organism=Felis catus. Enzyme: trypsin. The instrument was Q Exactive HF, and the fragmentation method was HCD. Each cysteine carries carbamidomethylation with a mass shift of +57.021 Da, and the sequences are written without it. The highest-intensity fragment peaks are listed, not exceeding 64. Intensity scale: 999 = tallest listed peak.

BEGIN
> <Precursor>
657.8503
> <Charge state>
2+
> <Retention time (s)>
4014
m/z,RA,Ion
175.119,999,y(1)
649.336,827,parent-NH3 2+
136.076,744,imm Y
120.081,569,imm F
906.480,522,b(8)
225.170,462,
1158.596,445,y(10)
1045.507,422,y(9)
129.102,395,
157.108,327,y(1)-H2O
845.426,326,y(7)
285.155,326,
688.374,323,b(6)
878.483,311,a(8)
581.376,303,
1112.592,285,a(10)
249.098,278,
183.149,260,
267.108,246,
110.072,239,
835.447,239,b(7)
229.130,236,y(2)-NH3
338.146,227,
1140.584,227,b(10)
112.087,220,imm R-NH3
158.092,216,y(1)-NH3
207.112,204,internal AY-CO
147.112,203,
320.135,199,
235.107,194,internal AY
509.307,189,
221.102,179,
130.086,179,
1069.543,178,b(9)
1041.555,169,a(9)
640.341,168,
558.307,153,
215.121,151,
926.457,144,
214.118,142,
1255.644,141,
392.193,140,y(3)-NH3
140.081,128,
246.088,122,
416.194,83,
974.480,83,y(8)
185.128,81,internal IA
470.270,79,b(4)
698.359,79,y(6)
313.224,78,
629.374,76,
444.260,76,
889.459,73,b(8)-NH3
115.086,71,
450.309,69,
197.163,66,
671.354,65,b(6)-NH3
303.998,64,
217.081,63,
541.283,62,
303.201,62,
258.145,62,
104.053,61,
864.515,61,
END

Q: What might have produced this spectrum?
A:
- RIAEFAFAYAR, 99%

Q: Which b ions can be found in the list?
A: b4, b6, b7, b8, b9 and b10.

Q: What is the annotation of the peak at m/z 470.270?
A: It is b(4) at m/z 470.270: the first 4 residues (RIAE), charge 1+.